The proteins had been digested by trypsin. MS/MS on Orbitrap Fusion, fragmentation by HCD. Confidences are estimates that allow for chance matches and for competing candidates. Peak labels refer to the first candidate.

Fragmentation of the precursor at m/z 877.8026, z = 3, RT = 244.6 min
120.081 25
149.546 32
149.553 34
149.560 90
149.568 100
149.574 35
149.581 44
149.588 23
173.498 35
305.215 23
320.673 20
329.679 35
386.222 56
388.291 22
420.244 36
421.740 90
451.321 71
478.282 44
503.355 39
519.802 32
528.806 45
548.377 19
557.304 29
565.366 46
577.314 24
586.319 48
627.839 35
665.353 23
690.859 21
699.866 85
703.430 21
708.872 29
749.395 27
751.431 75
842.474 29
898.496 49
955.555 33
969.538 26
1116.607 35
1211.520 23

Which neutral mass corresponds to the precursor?
2630.386 Da. Working: subtract the proton mass 1.00728 from the m/z, then multiply by 3.

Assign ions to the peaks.
y1 +K(+304.21) 451.321
y2 +N 565.366
y4 +GE 751.431
y5 +F 898.496
y6 +A 969.538
y7 +F 1116.607
b1 +(+304.21)-N(+0.98) 420.244
b2 +H 557.304
b3(2+) +T 329.679
b4(2+) +L 386.222
b5 +A 842.474
b5(2+) 421.740
b6 +L 955.555
b6(2+) 478.282
b7(2+) +T 528.806
b8(2+) +D 586.319
b10(2+) +TG 665.353
b11(2+) +S 708.872
b3-H2O(2+) 320.673
b7-H2O(2+) 519.802
b8-H2O(2+) 577.314
b9-H2O(2+) 627.839
b11-H2O(2+) 699.866
b12-H2O(2+) 749.395
immonium F 120.081
cleaved tag 305.215

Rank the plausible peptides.
(+304.21)-N(+0.98)HTLALTDTGSVFAFGENK(+304.21)
Confidence in the match: very high, 99%
Could also be: -

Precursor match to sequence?
The error is +0.9 ppm, given a calculated m/z of 877.8019.

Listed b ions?
b1, b2, b3, b4, b5, b6, b7, b8, b10 and b11.

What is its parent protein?
Protein RCC2 (Rcc2, Q8BK67), residues 210 to 228.